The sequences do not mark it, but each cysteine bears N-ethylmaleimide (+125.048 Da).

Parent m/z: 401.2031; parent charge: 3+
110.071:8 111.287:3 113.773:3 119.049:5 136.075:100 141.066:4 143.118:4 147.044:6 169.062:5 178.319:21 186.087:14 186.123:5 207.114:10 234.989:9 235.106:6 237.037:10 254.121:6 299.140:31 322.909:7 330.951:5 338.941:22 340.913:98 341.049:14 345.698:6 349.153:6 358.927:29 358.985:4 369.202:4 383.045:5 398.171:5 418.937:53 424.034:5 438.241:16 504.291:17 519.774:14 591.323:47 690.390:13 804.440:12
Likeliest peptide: YYANVSSNRK, secure
Elemental formula: C52H80N16O17
Calculated mass: 1200.5887 Da
Precursor error: -1.1 ppm
Observed mass: 1200.587 Da
Ion assignments:
136.075 → immonium Y
591.323 → y5
299.140 → a2
504.291 → y4
438.241 → y8++
519.774 → y9++
186.087 → AN internal
690.390 → y6
804.440 → y7
207.114 → YA-CO internal
349.153 → YAN internal
235.106 → YA internal
345.698 → y6++
398.171 → b3

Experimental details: The study covers Yarrowia lipolytica and Rhodotorula toruloides. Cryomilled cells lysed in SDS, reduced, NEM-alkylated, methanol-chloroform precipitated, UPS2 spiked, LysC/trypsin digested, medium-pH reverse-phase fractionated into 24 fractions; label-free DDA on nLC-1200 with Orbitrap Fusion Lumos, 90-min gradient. Conditions of this sample: strain: IFO0880; material: cells; method: label-free data-dependent acquisition, Orbitrap Fusion Lumos. Protein digestion was performed with trypsin. The method of fragmentation was HCD.